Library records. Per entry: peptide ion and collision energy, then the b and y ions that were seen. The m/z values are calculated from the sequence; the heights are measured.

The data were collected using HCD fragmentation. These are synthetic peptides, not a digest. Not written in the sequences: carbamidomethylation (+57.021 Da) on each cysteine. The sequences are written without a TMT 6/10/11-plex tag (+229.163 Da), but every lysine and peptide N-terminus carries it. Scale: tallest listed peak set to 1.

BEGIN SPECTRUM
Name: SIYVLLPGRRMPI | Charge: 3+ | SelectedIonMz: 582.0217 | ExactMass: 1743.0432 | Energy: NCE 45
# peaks
229.155[0.14] y2
317.202[0.17] b1
360.195[0.03] y3
413.739[0.07] y7++
430.286[0.50] b2
470.281[0.02] y8++
516.296[0.07] y4
526.823[0.01] y9++
576.358[0.01] y10++
593.350[1.00] b3
614.884[0.01] b9++
657.889[0.05] y11++
672.397[0.02] y5
692.418[0.73] b4
758.455[0.01] b11++
805.502[0.20] b5
826.472[0.11] y7
918.586[0.02] b6
939.556[0.03] y8
1052.640[0.02] y9
1151.708[0.02] y10
END SPECTRUM

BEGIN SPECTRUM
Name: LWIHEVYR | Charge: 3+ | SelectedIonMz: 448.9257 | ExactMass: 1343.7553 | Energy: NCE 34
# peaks
175.119[0.23] y1
338.182[0.13] y2
343.254[0.46] b1
352.180[0.66] y5++
390.242[0.24] b4++
408.722[0.02] y6++
437.251[0.46] y3
454.763[0.22] b5++
501.761[0.02] y7++
504.297[0.04] b6++
529.334[1.00] b2
566.293[0.92] y4
642.418[0.61] b3
703.352[0.38] y5
779.477[0.01] b4
816.436[0.03] y6
1002.516[0.01] y7
END SPECTRUM

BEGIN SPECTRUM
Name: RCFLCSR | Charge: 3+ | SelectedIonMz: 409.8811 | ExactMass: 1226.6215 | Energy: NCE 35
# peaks
175.119[0.68] y1
193.639[0.15] b1++
262.151[0.21] y2
268.136[0.02] y4++
273.655[0.10] b2++
347.189[0.12] b3++
386.271[0.10] b1
403.731[0.19] b4++
422.182[1.00] y3
483.746[0.16] b5++
527.262[0.12] b6++
535.266[0.57] y4
546.302[0.03] b2
682.334[0.19] y5
842.365[0.09] y6
END SPECTRUM

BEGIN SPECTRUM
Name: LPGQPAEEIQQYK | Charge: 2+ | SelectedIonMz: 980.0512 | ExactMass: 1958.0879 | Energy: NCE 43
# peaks
343.254[1.00] b1
376.276[0.43] y1
440.307[0.05] b2
497.328[0.15] b3
539.339[0.36] y2
625.387[0.25] b4
667.398[0.19] y3
793.477[0.02] b6
795.456[0.17] y4
908.540[0.08] y5
922.520[0.03] b7
1037.583[0.04] y6
1051.562[0.05] b8
1166.625[0.03] y7
1237.663[0.02] y8
1334.715[0.06] y9
END SPECTRUM

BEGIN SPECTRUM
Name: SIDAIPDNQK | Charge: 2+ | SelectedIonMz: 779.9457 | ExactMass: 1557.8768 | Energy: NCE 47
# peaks
317.202[0.36] b1
376.276[0.15] y1
430.286[0.08] b2
504.334[0.05] y2
545.313[1.00] b3
616.350[0.30] b4
618.377[0.09] y3
729.434[0.04] b5
733.404[0.02] y4
830.457[0.08] y5
END SPECTRUM

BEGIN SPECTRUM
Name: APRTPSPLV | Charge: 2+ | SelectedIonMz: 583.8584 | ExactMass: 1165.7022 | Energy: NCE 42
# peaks
118.086[0.05] y1
231.170[0.36] y2
301.207[1.00] b1
328.223[0.78] y3
376.734[0.10] b5++
415.255[0.06] y4
420.250[0.42] b6++
468.777[0.22] b7++
512.308[0.32] y5
525.319[0.37] b8++
554.361[0.11] b3
613.356[0.10] y6
655.409[0.07] b4
769.457[0.02] y7
839.494[0.17] b6
866.509[0.59] y8
END SPECTRUM

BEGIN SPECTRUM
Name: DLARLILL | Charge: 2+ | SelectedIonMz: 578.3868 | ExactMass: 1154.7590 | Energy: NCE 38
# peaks
132.102[0.11] y1
245.186[0.47] y2
343.213[1.00] b4++
345.197[0.58] b1
399.755[0.40] b5++
456.297[0.89] b6++
458.281[0.27] b2
512.839[0.71] b7++
529.318[0.26] b3
627.455[0.03] y5
685.419[0.03] b4
698.492[0.16] y6
798.503[0.02] b5
811.576[0.51] y7
911.588[0.05] b6
1024.672[0.02] b7
END SPECTRUM

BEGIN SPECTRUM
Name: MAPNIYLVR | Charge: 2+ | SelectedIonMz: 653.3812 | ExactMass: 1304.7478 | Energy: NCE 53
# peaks
175.119[0.74] y1
274.187[0.11] y2
361.211[0.72] b1
387.271[0.04] y3
432.248[1.00] b2
529.301[0.06] b3
550.335[0.06] y4
643.344[0.83] b4
756.428[0.11] b5
777.462[0.03] y6
874.515[0.02] y7
919.491[0.02] b6
END SPECTRUM